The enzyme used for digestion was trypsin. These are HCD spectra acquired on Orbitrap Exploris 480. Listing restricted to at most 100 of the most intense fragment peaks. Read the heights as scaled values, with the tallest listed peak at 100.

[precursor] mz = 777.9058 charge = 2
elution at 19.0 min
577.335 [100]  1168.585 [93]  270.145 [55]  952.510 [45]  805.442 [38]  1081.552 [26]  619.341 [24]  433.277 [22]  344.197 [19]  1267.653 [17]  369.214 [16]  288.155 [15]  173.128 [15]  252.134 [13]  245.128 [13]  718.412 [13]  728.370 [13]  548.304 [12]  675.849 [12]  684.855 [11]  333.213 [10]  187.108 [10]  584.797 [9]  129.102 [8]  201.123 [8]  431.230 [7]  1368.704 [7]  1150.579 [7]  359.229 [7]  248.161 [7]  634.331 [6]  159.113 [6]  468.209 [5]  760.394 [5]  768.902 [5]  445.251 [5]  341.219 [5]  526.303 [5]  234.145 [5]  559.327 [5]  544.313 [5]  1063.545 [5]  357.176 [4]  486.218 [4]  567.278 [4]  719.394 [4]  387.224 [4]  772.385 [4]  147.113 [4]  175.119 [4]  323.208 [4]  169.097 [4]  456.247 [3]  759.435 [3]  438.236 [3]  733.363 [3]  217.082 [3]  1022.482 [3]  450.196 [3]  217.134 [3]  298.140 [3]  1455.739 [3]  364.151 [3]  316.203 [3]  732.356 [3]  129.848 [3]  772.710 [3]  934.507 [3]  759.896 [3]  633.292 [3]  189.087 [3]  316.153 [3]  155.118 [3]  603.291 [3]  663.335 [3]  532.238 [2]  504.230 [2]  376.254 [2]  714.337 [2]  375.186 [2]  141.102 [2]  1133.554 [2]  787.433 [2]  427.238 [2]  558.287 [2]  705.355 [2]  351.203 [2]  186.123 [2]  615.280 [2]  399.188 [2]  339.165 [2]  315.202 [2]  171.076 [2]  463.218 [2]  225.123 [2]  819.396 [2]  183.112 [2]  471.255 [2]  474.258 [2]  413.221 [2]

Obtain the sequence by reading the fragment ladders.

The precursor appears at m/z 777.9058 with charge 2+; its neutral mass is 1553.797 Da.

y series, reading in from the C-terminus, initial value water plus a proton (19.018):
y1 147.113: +128.095 = K
y2 248.161: +101.048 = T
y3 376.254: +128.093 = K
y4 433.277: +57.023 = G
y5 548.304: +115.027 = D
y6 619.341: +71.037 = A
y7 718.412: +99.071 = V
y8 805.442: +87.030 = S
y9 952.510: +147.068 = F
y10 1081.552: +129.042 = E
y11 1168.585: +87.033 = S
y12 1267.653: +99.068 = V
y13 1368.704: +101.051 = T
y14 1455.739: +87.035 = S
Going from the last y ion to the whole peptide (MH+): 99.07 = V

b series (read from the N-terminus; start 1.007, a proton):
b2 187.108: +186.101 = a gap consistent with S + V
b3 288.155: +101.047 = T
b4 387.224: +99.069 = V
b5 474.258: +87.034 = S

VSTVSEFSVADGKTK, calculated mass 1553.794 Da, is the peptide that was matched.

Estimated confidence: confident
Identified fragments: 1168.585: y11, 270.145: b3-H2O, 952.510: y9, 805.442: y8, 1081.552: y10, 619.341: y6, 433.277: y4, 1267.653: y12, 369.214: b4-H2O, 288.155: b3, 173.128: internal TV-CO, 718.412: y7, 728.370: y14(2+), 548.304: y5, 675.849: y13-H2O(2+), 684.855: y13(2+), 187.108: b2, 584.797: y11(2+), 129.102: y1-H2O, 201.123: internal TV, 1368.704: y13, 1150.579: y11-H2O, 359.229: y3-NH3, 248.161: y2, 634.331: y12(2+), 159.113: a2, 768.902: parent-H2O(2+), 1063.545: y10-H2O, 387.224: b4, 147.113: y1, 169.097: b2-H2O, 456.247: b5-H2O, 217.082: internal SE, 298.140: internal VSE-H2O, 1455.739: y14, 364.151: internal SEF, 732.356: b7-H2O, 934.507: y9-H2O, 189.087: internal ST, 316.153: internal VSE, 376.254: y3, 375.186: internal STVS, 787.433: y8-H2O, 186.123: internal GK, 171.076: internal ST-H2O, 463.218: internal VSEF, 819.396: b8-H2O, 183.112: internal TV-H2O, 474.258: b5